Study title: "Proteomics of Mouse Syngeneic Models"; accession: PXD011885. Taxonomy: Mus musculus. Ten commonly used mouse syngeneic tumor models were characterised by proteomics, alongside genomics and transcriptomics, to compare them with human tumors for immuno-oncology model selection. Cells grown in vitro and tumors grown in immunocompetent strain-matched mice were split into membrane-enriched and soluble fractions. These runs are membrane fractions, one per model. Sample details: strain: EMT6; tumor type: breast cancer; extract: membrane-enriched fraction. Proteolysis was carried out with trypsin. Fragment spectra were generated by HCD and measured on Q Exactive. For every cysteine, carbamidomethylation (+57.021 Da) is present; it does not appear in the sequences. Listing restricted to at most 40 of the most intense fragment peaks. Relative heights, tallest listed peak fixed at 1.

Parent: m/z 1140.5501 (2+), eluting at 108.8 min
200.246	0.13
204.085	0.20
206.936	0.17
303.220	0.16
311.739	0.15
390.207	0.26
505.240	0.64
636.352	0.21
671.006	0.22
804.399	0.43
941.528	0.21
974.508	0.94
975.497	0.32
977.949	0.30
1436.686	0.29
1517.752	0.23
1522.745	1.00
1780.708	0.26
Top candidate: VASENSGLSTCTVGLWIDAGSR, possible, 60%
Marked peaks: 390.207 y4, 505.240 y5 +D, 804.399 y7 +WI, 974.508 y9 +GL, 1522.745 y14